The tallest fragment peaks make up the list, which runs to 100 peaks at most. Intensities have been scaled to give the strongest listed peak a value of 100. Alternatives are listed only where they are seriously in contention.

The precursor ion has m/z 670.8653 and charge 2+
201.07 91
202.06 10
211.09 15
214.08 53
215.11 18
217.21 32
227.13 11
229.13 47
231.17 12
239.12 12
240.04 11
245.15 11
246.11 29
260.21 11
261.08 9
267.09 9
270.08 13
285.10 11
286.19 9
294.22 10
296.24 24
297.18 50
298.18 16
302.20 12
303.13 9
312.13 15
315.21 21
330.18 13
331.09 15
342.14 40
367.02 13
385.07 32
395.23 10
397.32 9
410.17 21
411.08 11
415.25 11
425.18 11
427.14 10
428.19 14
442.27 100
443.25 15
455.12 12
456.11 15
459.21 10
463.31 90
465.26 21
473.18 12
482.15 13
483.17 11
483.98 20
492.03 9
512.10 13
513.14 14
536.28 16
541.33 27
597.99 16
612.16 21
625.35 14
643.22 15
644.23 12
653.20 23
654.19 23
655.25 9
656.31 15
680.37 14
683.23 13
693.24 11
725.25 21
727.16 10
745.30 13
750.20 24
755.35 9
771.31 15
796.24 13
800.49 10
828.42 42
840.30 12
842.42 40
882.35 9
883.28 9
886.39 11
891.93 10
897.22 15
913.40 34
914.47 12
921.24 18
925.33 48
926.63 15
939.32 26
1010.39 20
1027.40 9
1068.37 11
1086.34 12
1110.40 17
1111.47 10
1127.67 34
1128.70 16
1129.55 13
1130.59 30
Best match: NVTLAPTHEFLV [99%]
PTMs: none
Precursor error: +1.8 ppm
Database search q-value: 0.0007
From protein: Phosphatase RapE inhibitor (phrE, O32025)
Protein's organism: Bacillus subtilis
Order not shown by the fragments: N1-V2, T7-F10, L11-V12
Ions assigned: {"b2": 214.08, "y2": 231.17, "b3-H2O": 297.18, "b3": 315.21, "b4-H2O": 410.17, "b4": 428.19, "b7-NH3": 680.37, "y6": 745.30, "y7": 842.42, "y8": 913.40, "y8 iso1": 914.47, "b10": 1110.40, "b10 iso1": 1111.47, "y10": 1127.67, "y10 iso1": 1128.70}

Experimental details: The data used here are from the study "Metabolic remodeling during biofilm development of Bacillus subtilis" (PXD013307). The material is from Bacillus subtilis subsp. subtilis NCIB 3610 = ATCC 6051 = DSM 10. Recorded for this sample: strain: NCIB 3610; material: pellicle biofilm cells; time: 28 h. Peptides were produced with trypsin as the protease. Fragmented by HCD. Fragment m/z values are accurate only to about 0.5.